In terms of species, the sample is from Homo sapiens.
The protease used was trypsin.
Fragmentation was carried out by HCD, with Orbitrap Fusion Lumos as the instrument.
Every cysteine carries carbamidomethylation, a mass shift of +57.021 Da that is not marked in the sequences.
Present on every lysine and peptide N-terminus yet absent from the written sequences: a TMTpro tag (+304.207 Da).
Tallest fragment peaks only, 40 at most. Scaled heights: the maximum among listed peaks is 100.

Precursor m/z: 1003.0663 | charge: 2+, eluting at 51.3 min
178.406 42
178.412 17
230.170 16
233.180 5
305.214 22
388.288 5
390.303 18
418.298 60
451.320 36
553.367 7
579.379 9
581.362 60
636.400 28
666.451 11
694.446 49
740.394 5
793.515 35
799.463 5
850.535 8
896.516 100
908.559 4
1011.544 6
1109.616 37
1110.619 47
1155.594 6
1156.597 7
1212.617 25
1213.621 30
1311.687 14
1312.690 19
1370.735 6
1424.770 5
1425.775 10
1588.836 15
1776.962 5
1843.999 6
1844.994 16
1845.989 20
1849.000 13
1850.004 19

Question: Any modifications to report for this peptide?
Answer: The answer is no.

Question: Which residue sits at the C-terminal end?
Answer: Lysine, K.

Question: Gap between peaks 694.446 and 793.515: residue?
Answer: The spacing comes out at 99.069. That corresponds to valine (V), residue mass 99.068.

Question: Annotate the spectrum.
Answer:
* 451.32 = y1 +K
* 579.38 = y2 +Q
* 636.40 = y3 +G
* 799.46 = y4 +Y
* 896.52 = y5 +P
* 1011.54 = y6 +D
* 1155.59 = y8 +GS
* 1212.62 = y9 +G
* 1311.69 = y10 +V
* 1424.77 = y11 +I
* 418.30 = b1 +L
* 581.36 = b2 +Y
* 694.45 = b3 +I
* 793.52 = b4 +V
* 850.54 = b5 +G
* 1109.62 = b8 +GSD
* 390.30 = a1
* 553.37 = a2
* 666.45 = a3
* 305.21 = intact tag
* 1110.62 = b8+i
* 1156.60 = y8+i
* 1213.62 = y9+i
* 1312.69 = y10+i

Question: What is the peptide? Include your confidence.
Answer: LYIVGGSDPYGQK (99%)

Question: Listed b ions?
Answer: b1, b2, b3, b4, b5 and b8.

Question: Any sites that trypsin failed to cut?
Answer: None present.